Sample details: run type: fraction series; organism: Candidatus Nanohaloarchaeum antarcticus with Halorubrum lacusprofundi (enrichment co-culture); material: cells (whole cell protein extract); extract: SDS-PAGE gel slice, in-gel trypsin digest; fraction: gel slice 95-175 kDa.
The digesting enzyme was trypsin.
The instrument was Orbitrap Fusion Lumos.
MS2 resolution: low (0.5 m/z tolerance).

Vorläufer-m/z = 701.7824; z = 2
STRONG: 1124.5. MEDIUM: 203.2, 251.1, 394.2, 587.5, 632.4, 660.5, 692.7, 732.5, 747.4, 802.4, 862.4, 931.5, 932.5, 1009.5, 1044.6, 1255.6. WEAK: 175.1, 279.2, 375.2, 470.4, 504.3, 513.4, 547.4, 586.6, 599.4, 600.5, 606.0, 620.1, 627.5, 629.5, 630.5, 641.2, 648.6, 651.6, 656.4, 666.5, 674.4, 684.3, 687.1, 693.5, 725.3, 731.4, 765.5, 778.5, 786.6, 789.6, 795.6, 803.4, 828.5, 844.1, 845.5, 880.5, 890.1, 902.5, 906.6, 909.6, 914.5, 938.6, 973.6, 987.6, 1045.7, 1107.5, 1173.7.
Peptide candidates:
1. FMDFDDQEAER: 99%
Mods: none | Molecular formula: C59H83N15O23S | Precursor error: -0.3 ppm | Matched intensity: 42% | Bond coverage: 9 of 10 | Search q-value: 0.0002 | Order taken from the database: A9-E10
Ions assigned: 175.1 = y1 | 251.1 = a2 | 279.2 = b2 | 375.2 = y3 | 394.2 = b3 | 504.3 = y4 | 513.4 = a4 | 632.4 = y5 | 656.4 = b5 | 692.7 = prec-H2O²⁺ | 747.4 = y6 | 862.4 = y7 | 1009.5 = y8 | 1107.5 = y9-NH3 | 1124.5 = y9 | 1255.6 = y10